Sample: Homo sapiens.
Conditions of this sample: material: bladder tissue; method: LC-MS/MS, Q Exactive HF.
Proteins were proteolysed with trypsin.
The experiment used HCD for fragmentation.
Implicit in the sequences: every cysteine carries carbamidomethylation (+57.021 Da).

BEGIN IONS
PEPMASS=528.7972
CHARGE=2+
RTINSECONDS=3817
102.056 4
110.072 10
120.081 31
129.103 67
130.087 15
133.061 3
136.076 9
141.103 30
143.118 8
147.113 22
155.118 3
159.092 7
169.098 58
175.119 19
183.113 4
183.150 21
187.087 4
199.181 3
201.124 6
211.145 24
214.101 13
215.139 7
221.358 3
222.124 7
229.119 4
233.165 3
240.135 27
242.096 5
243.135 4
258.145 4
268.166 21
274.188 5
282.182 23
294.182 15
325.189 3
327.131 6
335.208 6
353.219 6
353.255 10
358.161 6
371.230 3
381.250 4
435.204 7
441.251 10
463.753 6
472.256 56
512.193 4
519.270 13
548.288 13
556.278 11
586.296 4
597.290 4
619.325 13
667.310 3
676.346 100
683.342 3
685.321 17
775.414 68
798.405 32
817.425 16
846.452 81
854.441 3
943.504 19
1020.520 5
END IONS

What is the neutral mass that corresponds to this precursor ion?
1055.580 Da, from (m/z − 1.00728) × 2.

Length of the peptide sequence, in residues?
10 amino acid residues.

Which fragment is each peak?
y1 +R 175.119, y3 +ME 435.204, y4 +L 548.288, y5 +A 619.325, y6 +G 676.346, y7 +V 775.414, y8 +A 846.452, y9 +P 943.504, y9^2 472.256, b2 +LP 211.145, b3 +A 282.182, b4 +V 381.250, a2 183.150, a4 353.255, internal-PA-CO 141.103, internal-PA 169.098, internal-PAV 268.166, internal-PAVG 325.189, E immonium 102.056

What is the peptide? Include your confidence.
* LPAVGALMER (very high)

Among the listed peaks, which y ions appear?
y1, y3, y4, y5, y6, y7, y8 and y9.

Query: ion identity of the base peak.
m/z 676.346: y6, the last 6 residues (GALMER), charge 1+.

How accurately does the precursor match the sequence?
Theoretical m/z = 528.7972, thus error = +0.1 ppm.